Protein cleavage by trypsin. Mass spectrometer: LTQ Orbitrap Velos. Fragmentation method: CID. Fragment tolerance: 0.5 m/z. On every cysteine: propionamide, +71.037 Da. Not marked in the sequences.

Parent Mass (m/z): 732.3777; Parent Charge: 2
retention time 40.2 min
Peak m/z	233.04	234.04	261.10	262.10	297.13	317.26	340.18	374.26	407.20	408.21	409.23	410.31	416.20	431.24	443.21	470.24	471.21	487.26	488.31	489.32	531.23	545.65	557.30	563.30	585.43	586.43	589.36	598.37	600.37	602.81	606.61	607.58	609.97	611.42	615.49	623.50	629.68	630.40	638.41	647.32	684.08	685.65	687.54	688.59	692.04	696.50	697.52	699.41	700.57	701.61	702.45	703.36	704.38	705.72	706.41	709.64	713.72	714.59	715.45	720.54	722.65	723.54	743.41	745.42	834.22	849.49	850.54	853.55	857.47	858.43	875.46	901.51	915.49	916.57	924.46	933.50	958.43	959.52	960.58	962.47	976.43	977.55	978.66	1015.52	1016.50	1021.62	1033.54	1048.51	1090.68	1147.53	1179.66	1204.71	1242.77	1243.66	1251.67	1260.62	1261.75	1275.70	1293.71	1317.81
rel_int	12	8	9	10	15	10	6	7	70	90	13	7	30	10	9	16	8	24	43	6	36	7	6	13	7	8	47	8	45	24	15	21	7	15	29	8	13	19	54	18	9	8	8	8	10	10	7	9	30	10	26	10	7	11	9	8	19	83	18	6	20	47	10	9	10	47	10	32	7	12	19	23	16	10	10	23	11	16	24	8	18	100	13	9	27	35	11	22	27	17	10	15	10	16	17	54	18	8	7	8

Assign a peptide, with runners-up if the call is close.
STANLQM[Oxidation]LTGNLGK (confident)

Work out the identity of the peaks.
m/z 317.26: y3
m/z 431.24: y4
m/z 488.31: y5
m/z 589.36: y6
m/z 702.45: y7
m/z 849.49: y8
m/z 977.55: y9
m/z 1090.68: y10
m/z 1204.71: y11
m/z 602.81: y11 2+
m/z 1275.70: y12
m/z 638.41: y12 2+
m/z 374.26: b4
m/z 487.26: b5
m/z 615.49: b6
m/z 875.46: b8
m/z 976.43: b9
m/z 1033.54: b10
m/z 1147.53: b11
m/z 1260.62: b12
m/z 1317.81: b13
m/z 470.24: b5-NH3
m/z 598.37: b6-NH3
m/z 745.42: b7-NH3
m/z 857.47: b8-H2O
m/z 858.43: b8-NH3
m/z 958.43: b9-H2O
m/z 1015.52: b10-H2O
m/z 1016.50: b10-NH3
m/z 1243.66: b12-NH3
m/z 959.52: b9-NH3 or y9-H2O
m/z 723.54: precursor-H2O 2+
m/z 703.36: y7 M+1
m/z 850.54: y8 M+1
m/z 978.66: y9 M+1
m/z 1261.75: b12 M+1

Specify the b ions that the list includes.
b4, b5, b6, b8, b9, b10, b11, b12 and b13.

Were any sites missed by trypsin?
No site was missed.